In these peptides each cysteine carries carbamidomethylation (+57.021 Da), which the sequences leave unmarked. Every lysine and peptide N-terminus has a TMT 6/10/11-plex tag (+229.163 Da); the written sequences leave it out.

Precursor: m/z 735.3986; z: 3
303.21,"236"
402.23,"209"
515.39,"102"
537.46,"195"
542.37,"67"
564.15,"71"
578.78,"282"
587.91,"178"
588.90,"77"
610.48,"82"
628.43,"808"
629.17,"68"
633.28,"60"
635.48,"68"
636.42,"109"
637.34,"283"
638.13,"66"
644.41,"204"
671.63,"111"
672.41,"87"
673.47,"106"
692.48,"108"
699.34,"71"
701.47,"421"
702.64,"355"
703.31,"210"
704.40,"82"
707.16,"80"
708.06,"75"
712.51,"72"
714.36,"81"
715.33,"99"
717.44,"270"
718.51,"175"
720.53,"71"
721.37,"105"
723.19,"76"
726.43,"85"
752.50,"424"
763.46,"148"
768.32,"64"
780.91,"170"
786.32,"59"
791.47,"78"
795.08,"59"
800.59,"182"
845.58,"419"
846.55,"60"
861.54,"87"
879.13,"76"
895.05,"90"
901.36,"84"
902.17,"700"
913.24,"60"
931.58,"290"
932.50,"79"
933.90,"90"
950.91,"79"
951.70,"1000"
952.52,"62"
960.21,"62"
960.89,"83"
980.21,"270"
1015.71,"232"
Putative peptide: M[+15.9949]MAIAPNVTVMVGELVGAR, weak / MM[+15.9949]AIAPNVTVMVGELVGAR, weak
Peaks accounted for, taking the likeliest candidate: y3 = 303.21; y4 = 402.23; y5 = 515.39; y6 = 644.41; y7 = 701.47; y8 = 800.59; y9 = 931.58; y14^2+ = 721.37; b4 = 692.48; b5 = 763.46; b9^2+ = 587.91; b10^2+ = 637.34; b12^2+ = 752.50; b13^2+ = 780.91; b14^2+ = 845.58; b15^2+ = 902.17; b16^2+ = 951.70; b17^2+ = 980.21; b18^2+ = 1015.71; y14-H2O^2+ = 712.51; b10-H2O^2+ = 628.43; y9 isotope = 932.50

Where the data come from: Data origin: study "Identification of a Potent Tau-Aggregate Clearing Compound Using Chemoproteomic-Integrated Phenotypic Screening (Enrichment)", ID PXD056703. The sample originates from Homo sapiens. Recorded for this sample: strain: SH-SY5Y; material: cell lysate; extract: streptavidin enrichment of probe-labelled proteins. Enzyme used for proteolysis: trypsin. The instrument in this experiment was Orbitrap Fusion Lumos; ions were fragmented by CID. Low-resolution MS/MS; allow 0.5 m/z on fragment masses.